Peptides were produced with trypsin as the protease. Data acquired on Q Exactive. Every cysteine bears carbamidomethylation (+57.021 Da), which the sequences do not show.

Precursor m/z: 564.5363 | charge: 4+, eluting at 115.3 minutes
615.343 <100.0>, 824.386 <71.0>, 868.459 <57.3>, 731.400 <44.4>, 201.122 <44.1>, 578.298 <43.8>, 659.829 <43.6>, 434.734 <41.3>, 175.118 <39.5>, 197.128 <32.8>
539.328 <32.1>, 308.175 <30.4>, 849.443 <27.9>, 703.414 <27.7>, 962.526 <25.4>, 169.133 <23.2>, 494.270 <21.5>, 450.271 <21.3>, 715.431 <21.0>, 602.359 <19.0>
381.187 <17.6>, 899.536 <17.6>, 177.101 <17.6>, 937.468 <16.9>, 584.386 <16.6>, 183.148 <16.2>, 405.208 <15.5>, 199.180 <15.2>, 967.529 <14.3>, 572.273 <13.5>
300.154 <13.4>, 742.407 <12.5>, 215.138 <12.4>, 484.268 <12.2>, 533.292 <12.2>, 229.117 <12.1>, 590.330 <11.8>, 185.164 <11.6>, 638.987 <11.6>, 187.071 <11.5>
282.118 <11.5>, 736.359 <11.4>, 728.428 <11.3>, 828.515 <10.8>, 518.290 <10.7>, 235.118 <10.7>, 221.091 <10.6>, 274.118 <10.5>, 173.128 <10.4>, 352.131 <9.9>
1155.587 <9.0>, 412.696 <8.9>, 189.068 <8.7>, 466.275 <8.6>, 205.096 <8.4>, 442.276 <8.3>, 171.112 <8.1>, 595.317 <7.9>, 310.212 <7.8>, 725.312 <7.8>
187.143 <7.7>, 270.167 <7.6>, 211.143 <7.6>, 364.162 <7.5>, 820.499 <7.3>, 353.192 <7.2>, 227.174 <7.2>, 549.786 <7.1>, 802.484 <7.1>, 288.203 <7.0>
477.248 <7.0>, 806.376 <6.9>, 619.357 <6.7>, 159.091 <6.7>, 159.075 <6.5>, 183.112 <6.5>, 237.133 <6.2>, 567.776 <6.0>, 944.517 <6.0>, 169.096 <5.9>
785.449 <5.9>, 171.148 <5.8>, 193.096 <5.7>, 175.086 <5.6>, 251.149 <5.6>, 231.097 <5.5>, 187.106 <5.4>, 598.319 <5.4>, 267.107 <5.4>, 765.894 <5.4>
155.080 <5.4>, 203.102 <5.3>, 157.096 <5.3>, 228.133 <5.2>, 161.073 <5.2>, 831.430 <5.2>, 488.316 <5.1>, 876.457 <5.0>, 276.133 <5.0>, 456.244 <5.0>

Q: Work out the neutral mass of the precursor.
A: The value is 2254.116 Da, the product of (m/z − 1.00728) and 4.

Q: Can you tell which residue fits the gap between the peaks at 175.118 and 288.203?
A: The gap amounts to 113.085; the matching residue is leucine or isoleucine (L/I) at residue mass 113.084.

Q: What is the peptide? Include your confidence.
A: VGSHITGGDIYGMVHENSLIR
Chance of being right: 0.99
Not ruled out: n/a

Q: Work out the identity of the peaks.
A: 175.118 (y1+), 288.203 (y2+), 488.316 (y4+), 602.359 (y5+), 731.400 (y6+), 868.459 (y7+), 434.734 (y7++), 967.529 (y8+), 484.268 (y8++), 549.786 (y9++), 1155.587 (y10+), 578.298 (y10++), 659.829 (y11++), 157.096 (b2+), 381.187 (b4+), 494.270 (b5+), 595.317 (b6+), 824.386 (b9+), 412.696 (b9++), 937.468 (b10+), 806.376 (b9-H2O+), 353.192 (a4+), 466.275 (a5+), 282.118 (GSH internal), 352.131 (YGM internal)
Probable co-eluting peptide: TEPHTGLLLLPITER/3 at m/z 563.99, with 231.097 (b2+), 405.208 (y3+), 518.290 (y4+), 615.343 (y5+), 728.428 (y6+), 736.359 (b7+), 849.443 (b8+), 962.526 (b9+)